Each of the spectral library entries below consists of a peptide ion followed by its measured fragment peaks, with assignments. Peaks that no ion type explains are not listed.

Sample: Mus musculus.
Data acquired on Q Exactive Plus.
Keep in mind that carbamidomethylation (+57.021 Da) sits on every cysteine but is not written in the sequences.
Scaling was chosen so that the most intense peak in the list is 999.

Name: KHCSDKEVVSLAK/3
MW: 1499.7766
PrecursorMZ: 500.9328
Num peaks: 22
110.07 145 immonium H
129.10 999 y1-H2O
130.09 145 y1-NH3
133.04 30 immonium C(cam)
147.11 187 y1
201.12 58 y2-NH3
218.15 74 y2
266.16 30 b2
378.68 39 b6^2
418.27 82 y4
443.20 57 b7^2
458.23 44 y12^3
492.73 34 b8^2
495.26 101 prec-NH3^3
517.34 105 y5
542.27 29 b9^2
616.40 90 y6
618.32 70 y11^2
677.85 46 b12^2
678.33 34 y12-NH3^2
686.85 132 y12^2
745.45 52 y7
Reliability: 99%

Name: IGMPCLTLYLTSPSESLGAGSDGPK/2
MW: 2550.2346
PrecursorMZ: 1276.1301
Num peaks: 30
258.09 166 internal-PC
301.19 121 y3
371.17 220 internal-PCL
472.22 127 internal-PCLT
559.23 89 b5
560.27 157 y6
585.31 106 internal-PCLTL
672.32 60 b6
688.33 210 y8
748.37 120 internal-PCLTLY
755.35 103 b7-H2O
773.37 83 b7
801.41 63 y9
868.44 74 b8-H2O
886.45 59 b8
888.44 112 y10
1049.51 108 b9
1104.52 49 y12
1162.59 44 b10
1163.60 46 b10 13C
1201.57 563 y13
1267.60 48 prec-NH3^2
1288.60 384 y14
1371.66 69 y15-H2O
1372.64 45 y15-NH3
1389.67 999 y15
1502.74 488 y16
1665.80 406 y17
1778.89 146 y18
1879.91 149 y19
Reliability: 99%

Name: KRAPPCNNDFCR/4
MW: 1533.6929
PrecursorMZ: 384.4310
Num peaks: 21
112.09 73 immonium R-NH3
120.08 999 immonium F
133.04 108 immonium C(cam)
158.09 87 y1-NH3
175.12 603 y1
227.15 121 b4^2
268.18 69 b2-NH3
275.68 136 b5^2
318.12 165 y2-NH3
335.15 991 y2
355.69 155 b6^2
404.20 71 b7-NH3^2
412.71 127 b7^2
453.29 72 b4
461.22 97 b8-NH3^2
469.73 176 b8^2
482.22 508 y3
483.21 106 y3 13C
518.73 131 b9-NH3^2
527.24 159 b9^2
597.24 104 y4
Reliability: 99%

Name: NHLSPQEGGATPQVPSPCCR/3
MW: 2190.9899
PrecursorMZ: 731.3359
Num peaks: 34
157.10 29 internal-SP-CO
175.12 65 y1
185.09 39 internal-SP
186.09 38 internal-GGA
198.12 37 internal-PQ-CO
200.14 62 internal-QV-CO
226.12 317 internal-PQ
228.13 35 internal-QV
252.11 80 b2
296.62 38 y4^2
325.19 132 internal-PQV
365.19 62 b3
388.66 117 y6^2
432.20 31 b8^2
452.22 111 b4
460.71 76 b9^2
496.23 30 b10^2
546.76 50 b11^2
550.75 81 y9^2
592.23 119 y4
650.31 41 b13-H2O^2
677.34 46 b6
679.26 47 y5
776.32 999 y6
806.38 51 b7
875.38 112 y7
920.42 78 b9
991.46 112 b10
1003.44 35 y8
1074.50 84 b11-H2O
1092.50 202 b11
1100.50 259 y9
1317.62 44 b13
1416.69 40 b14
Reliability: 99%